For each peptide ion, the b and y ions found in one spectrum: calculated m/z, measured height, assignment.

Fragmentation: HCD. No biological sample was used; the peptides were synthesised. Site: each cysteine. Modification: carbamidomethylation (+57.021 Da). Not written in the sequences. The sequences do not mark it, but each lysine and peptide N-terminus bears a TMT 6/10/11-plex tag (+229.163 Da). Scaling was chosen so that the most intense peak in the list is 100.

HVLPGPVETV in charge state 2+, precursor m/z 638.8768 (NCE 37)
1058.620,2% b8
929.577,4% b7
733.456,36% b5
698.372,4% y7
676.434,1% b4
579.382,100% b3
544.298,2% y5
529.813,2% b8(2+)
466.298,58% b2
465.292,8% b7(2+)
415.758,5% b6(2+)
367.229,62% b1
348.177,1% y3
219.134,17% y2
118.086,8% y1

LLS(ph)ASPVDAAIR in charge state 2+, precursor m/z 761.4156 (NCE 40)
899.495,9% y9
828.457,8% y8
781.406,2% b5
741.425,14% y7
644.373,1% y6
545.304,4% y5
456.338,20% b2
430.277,100% y4
359.240,5% y3
343.254,54% b1
288.203,4% y2
175.119,40% y1

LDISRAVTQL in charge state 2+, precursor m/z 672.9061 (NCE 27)
1085.652,4% b8
1002.558,17% y9
984.604,8% b7
887.531,47% y8
814.498,2% b5
774.447,9% y7
658.397,8% b4
607.359,83% b9(2+)
571.365,13% b3
543.329,17% b8(2+)
492.806,21% b7(2+)
458.281,100% b2
443.271,6% b6(2+)
407.753,15% b5(2+)
361.208,21% y3
343.254,36% b1
260.160,13% y2

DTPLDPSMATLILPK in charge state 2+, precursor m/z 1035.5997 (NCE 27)
1624.955,2% y13
1597.871,9% b13
1484.787,6% b12
1414.818,2% y11
1371.703,3% b11
1299.791,35% y10
1258.619,2% b10
1157.571,2% b9
1115.706,1% y8
1086.534,3% b8
984.665,3% y7
955.493,1% b7
913.628,3% y6
863.505,2% y14(2+)
812.981,2% y13(2+)
812.581,2% y5
771.409,100% b5
699.497,7% y4
656.382,5% b4
586.413,23% y3
473.328,77% y2
446.245,15% b2
376.276,3% y1
345.197,8% b1

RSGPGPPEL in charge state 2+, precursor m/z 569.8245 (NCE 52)
684.399,61% b5
627.378,26% b4
530.325,26% b3
504.277,1% b8(2+)
473.303,10% b2
455.250,34% y4
439.756,9% b7(2+)
391.230,81% b6(2+)
386.271,27% b1
358.197,41% y3
342.703,100% b5(2+)
314.192,35% b4(2+)
261.145,6% y2
132.102,8% y1

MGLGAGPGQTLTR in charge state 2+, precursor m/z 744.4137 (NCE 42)
1127.617,31% y12
1099.577,5% b10
1070.595,9% y11
998.529,14% b9
957.511,30% y10
900.490,11% y9
870.471,20% b8
829.453,24% y8
813.449,6% b7
772.431,17% y7
716.396,100% b6
675.378,5% y6
659.375,58% b5
618.357,3% y5
588.338,71% b4
531.316,39% b3
490.298,13% y4
479.259,6% y10(2+)
418.232,82% b2
389.251,16% y3
361.211,58% b1
276.167,15% y2
175.119,94% y1

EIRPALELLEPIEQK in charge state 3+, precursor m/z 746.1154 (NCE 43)
1393.825,11% b10
1264.783,4% b9
1151.699,11% b8
1085.640,2% y7
1038.615,26% b7
972.556,6% y6
909.572,3% b6
843.514,51% y5
802.485,1% b12(2+)
796.488,1% b5
756.448,2% y11(2+)
746.461,30% y4
745.943,8% b11(2+)
697.416,29% b10(2+)
633.377,72% y3
632.895,34% b9(2+)
628.398,9% b3
576.353,49% b8(2+)
519.811,100% b7(2+)
504.334,48% y2
472.297,10% b2
455.290,7% b6(2+)
422.260,3% y5(2+)
398.748,5% b5(2+)
376.276,57% y1
359.213,22% b1
314.703,5% b3(2+)

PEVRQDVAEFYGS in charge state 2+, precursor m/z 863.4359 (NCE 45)
1270.606,2% y11
1253.669,5% b9
1124.626,3% b8
1053.589,4% b7
954.521,16% b6
839.494,2% b5
711.435,7% b4
700.872,1% b10(2+)
627.338,18% b9(2+)
562.817,16% b8(2+)
555.334,30% b3
527.298,13% b7(2+)
477.764,100% b6(2+)
456.266,55% b2
327.223,2% b1
326.135,5% y3
163.071,5% y2
106.050,6% y1

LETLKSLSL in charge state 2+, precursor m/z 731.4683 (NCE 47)
1119.682,4% y8
990.640,5% y7
889.592,13% y6
776.508,16% y5
686.429,37% b4
622.405,3% b7(2+)
573.345,93% b3
565.863,13% b6(2+)
522.347,18% b5(2+)
472.297,100% b2
445.300,7% y6(2+)
343.254,76% b1
219.134,7% y2
132.102,3% y1

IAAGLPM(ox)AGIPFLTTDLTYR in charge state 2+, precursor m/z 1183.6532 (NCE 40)
1467.784,5% y13
1396.747,4% y12
1339.726,2% y11
1226.642,19% y10
1140.665,1% b10
1129.589,2% y9
1027.581,3% b9
982.520,3% y8
869.436,3% y7
768.389,4% y6
667.341,6% y5
655.434,48% b5
552.314,50% y4
542.350,100% b4
485.328,37% b3
439.230,4% y3
414.291,42% b2
343.254,45% b1
338.182,5% y2
175.119,15% y1